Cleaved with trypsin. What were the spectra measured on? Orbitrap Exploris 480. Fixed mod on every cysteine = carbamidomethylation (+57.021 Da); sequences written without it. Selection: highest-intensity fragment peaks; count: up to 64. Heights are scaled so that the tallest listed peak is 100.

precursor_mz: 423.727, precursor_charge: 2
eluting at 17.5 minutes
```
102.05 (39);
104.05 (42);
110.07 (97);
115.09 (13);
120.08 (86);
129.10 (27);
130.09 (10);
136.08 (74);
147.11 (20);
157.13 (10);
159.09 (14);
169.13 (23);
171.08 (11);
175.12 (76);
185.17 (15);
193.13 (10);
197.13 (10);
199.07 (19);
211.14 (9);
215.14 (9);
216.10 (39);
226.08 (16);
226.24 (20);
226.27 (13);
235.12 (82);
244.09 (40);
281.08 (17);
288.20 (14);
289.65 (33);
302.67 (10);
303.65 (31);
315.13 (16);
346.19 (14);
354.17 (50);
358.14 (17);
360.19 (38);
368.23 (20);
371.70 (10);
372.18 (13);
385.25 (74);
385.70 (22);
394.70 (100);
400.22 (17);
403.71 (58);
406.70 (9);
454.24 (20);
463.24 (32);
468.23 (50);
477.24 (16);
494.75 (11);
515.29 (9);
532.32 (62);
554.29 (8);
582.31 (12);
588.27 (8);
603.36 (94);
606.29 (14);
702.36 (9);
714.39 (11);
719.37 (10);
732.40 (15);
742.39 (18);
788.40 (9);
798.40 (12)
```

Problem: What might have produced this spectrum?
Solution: NEAFPLR (high)

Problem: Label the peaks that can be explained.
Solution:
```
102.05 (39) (immonium E);
104.05 (42) (none);
110.07 (97) (none);
115.09 (13) (none);
120.08 (86) (immonium F);
129.10 (27) (none);
130.09 (10) (none);
136.08 (74) (none);
147.11 (20) (none);
157.13 (10) (none);
159.09 (14) (none);
169.13 (23) (none);
171.08 (11) (none);
175.12 (76) (y1);
185.17 (15) (none);
193.13 (10) (none);
197.13 (10) (none);
199.07 (19) (none);
211.14 (9) (none);
215.14 (9) (none);
216.10 (39) (a2);
226.08 (16) (b2-H2O);
226.24 (20) (none);
226.27 (13) (none);
235.12 (82) (none);
244.09 (40) (b2);
281.08 (17) (none);
288.20 (14) (y2);
289.65 (33) (none);
302.67 (10) (none);
303.65 (31) (none);
315.13 (16) (b3);
346.19 (14) (none);
354.17 (50) (none);
358.14 (17) (none);
360.19 (38) (none);
368.23 (20) (y3-NH3);
371.70 (10) (none);
372.18 (13) (none);
385.25 (74) (y3);
385.70 (22) (none);
394.70 (100) (none);
400.22 (17) (none);
403.71 (58) (none);
406.70 (9) (none);
454.24 (20) (none);
463.24 (32) (none);
468.23 (50) (none);
477.24 (16) (none);
494.75 (11) (none);
515.29 (9) (y4-NH3);
532.32 (62) (y4);
554.29 (8) (none);
582.31 (12) (none);
588.27 (8) (none);
603.36 (94) (y5);
606.29 (14) (none);
702.36 (9) (none);
714.39 (11) (y6-H2O);
719.37 (10) (none);
732.40 (15) (y6);
742.39 (18) (none);
788.40 (9) (none);
798.40 (12) (none)
```